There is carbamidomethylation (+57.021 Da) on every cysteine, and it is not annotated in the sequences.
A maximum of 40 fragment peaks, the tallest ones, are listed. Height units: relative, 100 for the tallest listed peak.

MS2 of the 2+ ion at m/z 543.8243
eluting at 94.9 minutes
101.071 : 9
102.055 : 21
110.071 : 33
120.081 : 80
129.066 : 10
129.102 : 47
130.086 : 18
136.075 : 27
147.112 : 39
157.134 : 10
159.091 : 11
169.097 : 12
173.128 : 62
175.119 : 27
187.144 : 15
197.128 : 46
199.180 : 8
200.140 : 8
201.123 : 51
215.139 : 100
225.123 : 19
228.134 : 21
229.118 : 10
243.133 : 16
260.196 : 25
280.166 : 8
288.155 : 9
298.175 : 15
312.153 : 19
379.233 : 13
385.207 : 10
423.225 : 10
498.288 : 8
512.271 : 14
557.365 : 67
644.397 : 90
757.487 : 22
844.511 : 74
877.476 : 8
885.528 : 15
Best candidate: ELSLSPSLLK
ID confidence: very strong
PTMs: none | Chemical formula: C49H87N11O16 | Matched intensity: 64% | Backbone bonds with an ion: 5 of 9 | Measured neutral mass: 1085.634 Da
Interpreted peaks:
* 215.139 = a2
* 644.397 = y6
* 844.511 = y8
* 557.365 = y5
* 173.128 = LS-CO internal
* 201.123 = LS internal
* 129.102 = y1-H2O
* 147.112 = y1
* 260.196 = y2
* 102.055 = a1
* 312.153 = b3-H2O
* 225.123 = b2-H2O
* 130.086 = y1-NH3
* 243.133 = b2
* 298.175 = LSP internal
* 512.271 = b5-H2O
* 385.207 = SLSP internal
* 288.155 = SLS internal
* 280.166 = LSP-H2O internal

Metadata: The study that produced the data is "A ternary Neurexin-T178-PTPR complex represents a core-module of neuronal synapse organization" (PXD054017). Species listed for the study: Mus musculus and Rattus norvegicus. The sample: material: brain membrane fraction; treatment: none (input membranes); method: Q Exactive HF-X, HCD top25. Proteins were cut into peptides with trypsin. Peptides were fragmented with HCD.